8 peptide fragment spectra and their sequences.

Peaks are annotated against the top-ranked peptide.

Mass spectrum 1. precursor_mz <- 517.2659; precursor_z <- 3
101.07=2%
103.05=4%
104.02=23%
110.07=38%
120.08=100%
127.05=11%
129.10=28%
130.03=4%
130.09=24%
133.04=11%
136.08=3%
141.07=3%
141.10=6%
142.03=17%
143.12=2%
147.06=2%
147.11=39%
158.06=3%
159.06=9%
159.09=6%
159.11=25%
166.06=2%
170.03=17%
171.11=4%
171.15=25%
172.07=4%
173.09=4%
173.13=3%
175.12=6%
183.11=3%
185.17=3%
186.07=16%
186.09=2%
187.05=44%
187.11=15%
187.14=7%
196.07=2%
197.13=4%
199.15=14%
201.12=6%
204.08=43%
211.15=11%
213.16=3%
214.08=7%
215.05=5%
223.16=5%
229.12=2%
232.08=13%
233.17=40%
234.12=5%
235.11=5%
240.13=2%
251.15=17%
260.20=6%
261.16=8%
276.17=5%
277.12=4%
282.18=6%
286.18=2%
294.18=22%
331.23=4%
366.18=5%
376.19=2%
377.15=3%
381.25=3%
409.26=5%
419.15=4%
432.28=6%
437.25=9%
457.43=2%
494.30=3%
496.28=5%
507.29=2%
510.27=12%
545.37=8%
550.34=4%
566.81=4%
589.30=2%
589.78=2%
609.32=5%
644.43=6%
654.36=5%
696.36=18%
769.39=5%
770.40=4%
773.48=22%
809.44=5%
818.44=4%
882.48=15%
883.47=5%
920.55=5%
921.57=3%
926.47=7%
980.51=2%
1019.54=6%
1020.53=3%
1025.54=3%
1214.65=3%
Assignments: {"y1 +K": 147.11, "y2 +F": 294.18, "y3++ +V": 197.13, "y4 +N": 507.29, "y5 +F": 654.36, "y6 +D": 769.39, "y7 +L": 882.48, "y8 +H": 1019.54, "y8++": 510.27, "y9++ +L": 566.81, "b2 +GC[+71.0371]": 232.08, "y1-H2O": 129.10, "y1-NH3": 130.09, "y2-H2O": 276.17, "y6-H2O++": 376.19, "y10-NH3": 1214.65, "a2": 204.08, "internal HLD": 366.18, "internal DFN": 377.15, "internal SVLH": 437.25, "Imm-H": 110.07, "Imm-F": 120.08}
Peptide matches:
1) GC[+71.0371]SVLHLDFNVFK - fairly high
From protein: Uncharacterized protein YxiG (yxiG, P42299)
Species: Bacillus subtilis

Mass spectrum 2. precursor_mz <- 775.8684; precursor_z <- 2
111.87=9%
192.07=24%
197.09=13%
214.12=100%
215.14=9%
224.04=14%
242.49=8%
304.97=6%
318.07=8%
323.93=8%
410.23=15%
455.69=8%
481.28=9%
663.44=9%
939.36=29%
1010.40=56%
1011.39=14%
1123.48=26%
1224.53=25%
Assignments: {"y7": 939.36, "y8 +A": 1010.40, "y9 +L": 1123.48, "y10 +T": 1224.53, "b2 +VN": 214.12, "b2-NH3": 197.09, "b4-H2O": 410.23, "internal IT": 215.14}
Peptide matches:
1) VNITLAC[+71.0371]TEC[+71.0371]GER - fairly high
From protein: Large ribosomal subunit protein bL33A (rpmGA, P56849)
Species: Bacillus subtilis

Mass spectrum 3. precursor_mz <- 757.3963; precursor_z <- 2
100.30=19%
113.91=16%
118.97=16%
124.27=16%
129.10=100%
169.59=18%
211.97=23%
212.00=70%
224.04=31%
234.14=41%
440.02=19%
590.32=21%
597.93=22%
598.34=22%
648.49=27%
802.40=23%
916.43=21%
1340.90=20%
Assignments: {"y2 +SK": 234.14, "y5 +DLQ": 590.32, "y7 +PD": 802.40, "y8 +N": 916.43, "y1-H2O": 129.10}
Peptide matches:
1) KLEQVNPDDLQSK - fairly high
Calculated mass: 1512.7784 Da
Bond coverage: 4 of 12
From protein: Uncharacterized protein YaaN (yaaN, P37535)
Species: Bacillus subtilis
Order not fixed by the main ion series: K1-V5, P7-D8, D9-Q11, S12-K13

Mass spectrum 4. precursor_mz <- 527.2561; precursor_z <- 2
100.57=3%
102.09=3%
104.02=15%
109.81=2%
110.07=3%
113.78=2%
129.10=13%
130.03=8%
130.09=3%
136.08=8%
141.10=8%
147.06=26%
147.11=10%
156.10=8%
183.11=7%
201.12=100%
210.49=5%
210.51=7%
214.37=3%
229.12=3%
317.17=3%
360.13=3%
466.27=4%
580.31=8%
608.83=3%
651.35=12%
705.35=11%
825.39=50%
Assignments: {"y1 +K": 147.11, "y4 +YGV": 466.27, "y5 +N": 580.31, "y6 +A": 651.35, "y7 +C[+71.0371]": 825.39, "b2 +DI": 229.12, "y1-H2O": 129.10, "y1-NH3": 130.09, "a2": 201.12, "Imm-Y": 136.08}
Peptide matches:
1) DIC[+71.0371]ANYGVK - fairly high
From protein: 23S rRNA (uracil-C(5))-methyltransferase RlmCD (rlmCD, O31503)
Species: Bacillus subtilis

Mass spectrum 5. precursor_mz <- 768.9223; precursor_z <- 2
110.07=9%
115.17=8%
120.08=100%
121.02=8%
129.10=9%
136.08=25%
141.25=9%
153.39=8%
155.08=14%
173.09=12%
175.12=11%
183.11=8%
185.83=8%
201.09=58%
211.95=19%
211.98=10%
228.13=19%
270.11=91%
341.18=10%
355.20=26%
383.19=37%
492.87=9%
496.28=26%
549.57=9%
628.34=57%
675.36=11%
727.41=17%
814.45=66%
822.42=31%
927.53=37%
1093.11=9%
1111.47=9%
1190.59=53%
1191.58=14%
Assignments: {"y1 +R": 175.12, "y5": 628.34, "y6 +V": 727.41, "y7 +S": 814.45, "y8 +I": 927.53, "b2 +LN": 228.13, "internal PGD": 270.11, "internal PGDL": 383.19, "internal PGDLI": 496.28}
Peptide matches:
1) LNPGDLISVPENIR - fairly high
Calculated mass: 1535.8308 Da
Bond coverage: 6 of 13
From protein: Acireductone dioxygenase (mtnD, O31669)
Species: Bacillus subtilis
Order not fixed by the main ion series: L1-N2, P3-L6, P10-I13

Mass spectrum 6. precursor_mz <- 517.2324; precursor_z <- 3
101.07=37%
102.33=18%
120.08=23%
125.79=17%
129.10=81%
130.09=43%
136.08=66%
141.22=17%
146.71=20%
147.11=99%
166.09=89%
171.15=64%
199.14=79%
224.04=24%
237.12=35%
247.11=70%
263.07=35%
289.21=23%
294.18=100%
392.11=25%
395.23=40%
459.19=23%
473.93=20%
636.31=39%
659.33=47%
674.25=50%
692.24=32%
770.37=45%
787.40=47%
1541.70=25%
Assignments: {"y1 +K": 147.11, "y2 +F": 294.18, "y3 +T": 395.23, "y5 +TY": 659.33, "y6 +Q": 787.40, "b2 +VM(ox)": 247.11, "y1-H2O": 129.10, "y1-NH3": 130.09, "y6-NH3": 770.37, "b6-H2O": 674.25, "internal M(ox)D": 263.07, "internal M(ox)DE": 392.11, "Imm-Q": 101.07, "Imm-F": 120.08, "Imm-Y": 136.08}
Peptide matches:
1) VM(ox)DENSAQTYTFK - high
Calculated mass: 1548.6766 Da
Bond coverage: 6 of 12
From protein: Dihydrolipoyl dehydrogenase (pdhD, P21880)
Species: Bacillus subtilis
Order not fixed by the main ion series: V1-M2, D3-A7, T9-Y10

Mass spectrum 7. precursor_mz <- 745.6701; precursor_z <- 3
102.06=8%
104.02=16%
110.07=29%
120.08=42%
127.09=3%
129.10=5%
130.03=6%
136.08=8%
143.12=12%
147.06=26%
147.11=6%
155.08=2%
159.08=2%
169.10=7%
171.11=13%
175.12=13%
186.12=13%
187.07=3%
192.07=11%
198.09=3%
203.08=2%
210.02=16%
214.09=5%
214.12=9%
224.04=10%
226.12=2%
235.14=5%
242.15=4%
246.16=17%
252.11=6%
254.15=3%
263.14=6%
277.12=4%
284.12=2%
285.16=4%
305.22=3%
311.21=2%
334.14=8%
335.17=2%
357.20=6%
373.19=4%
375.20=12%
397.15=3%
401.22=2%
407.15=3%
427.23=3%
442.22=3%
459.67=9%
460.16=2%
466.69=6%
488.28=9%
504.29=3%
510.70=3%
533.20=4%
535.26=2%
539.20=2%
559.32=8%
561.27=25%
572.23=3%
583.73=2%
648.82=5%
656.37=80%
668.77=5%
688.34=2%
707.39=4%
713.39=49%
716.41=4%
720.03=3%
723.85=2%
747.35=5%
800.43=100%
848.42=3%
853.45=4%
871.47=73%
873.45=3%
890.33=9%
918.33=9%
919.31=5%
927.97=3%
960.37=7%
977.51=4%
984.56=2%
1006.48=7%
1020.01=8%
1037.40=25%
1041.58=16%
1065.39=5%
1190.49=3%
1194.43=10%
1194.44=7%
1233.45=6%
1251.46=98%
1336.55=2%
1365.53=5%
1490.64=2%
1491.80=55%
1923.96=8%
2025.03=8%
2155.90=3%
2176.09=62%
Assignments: {"y1 +R": 175.12, "y2 +A": 246.16, "y3 +E": 375.20, "y4 +I": 488.28, "y5 +A": 559.32, "y6 +P": 656.37, "y7 +G": 713.39, "y7++": 357.20, "y8 +S": 800.43, "y9 +A": 871.47, "y11 +GL": 1041.58, "b4": 572.23, "b7 +GDC[+71.0371]": 918.33, "b7++": 459.67, "b8 +F": 1065.39, "b8++": 533.20, "b9 +E": 1194.43, "b10 +G": 1251.46, "y9-H2O": 853.45, "y9-H2O++": 427.23, "b10-H2O": 1233.45, "a1": 147.06, "a7": 890.33, "a8": 1037.40, "internal GP-CO": 127.09, "internal GL-CO": 143.12, "internal GP": 155.08, "internal AS": 159.08, "internal PA": 169.10, "internal GL": 171.11, "internal EG": 187.07, "internal GPA": 226.12, "internal GLA": 242.15, "internal FE": 277.12, "internal FEG": 334.14, "Imm-E": 102.06, "Imm-H": 110.07, "Imm-F": 120.08, "Imm-Y": 136.08}
Peptide matches:
1) C[+71.0371]PYHGDC[+71.0371]FEGLASGPAIEAR - fairly high
From protein: Putative fructokinase (gmuE, O05510)
Species: Bacillus subtilis

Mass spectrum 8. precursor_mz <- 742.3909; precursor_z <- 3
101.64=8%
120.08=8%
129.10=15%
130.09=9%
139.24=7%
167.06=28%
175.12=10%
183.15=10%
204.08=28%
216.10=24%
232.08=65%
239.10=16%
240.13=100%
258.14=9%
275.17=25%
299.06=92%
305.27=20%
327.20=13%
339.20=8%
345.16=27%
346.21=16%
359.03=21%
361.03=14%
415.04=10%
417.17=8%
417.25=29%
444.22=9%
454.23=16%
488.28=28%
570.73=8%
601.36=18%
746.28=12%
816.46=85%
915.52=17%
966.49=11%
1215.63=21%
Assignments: {"y2 +QK": 275.17, "y3 +A": 346.21, "y4 +A": 417.25, "y5 +A": 488.28, "y6 +I": 601.36, "y8 +SQ": 816.46, "y9 +V": 915.52, "y12 +DNA": 1215.63, "b2 +GC[+71.0371]": 232.08, "b3 +I": 345.16, "b4 +V": 444.22, "y1-H2O": 129.10, "y1-NH3": 130.09, "y2-NH3": 258.14, "a2": 204.08, "internal SQ": 216.10, "internal IAAA": 327.20, "internal GPLA": 339.20}
Peptide matches:
1) GC[+71.0371]IVDGPLALDNAVSQIAAAQK - fairly high
From protein: Probable phosphate butyryltransferase (yqiS, P54530)
Species: Bacillus subtilis

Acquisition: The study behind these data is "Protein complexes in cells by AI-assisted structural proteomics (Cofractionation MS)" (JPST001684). Material from Bacillus subtilis subsp. subtilis str. 168 was analysed. Proteolytic enzyme: trypsin. Data were collected on Q Exactive.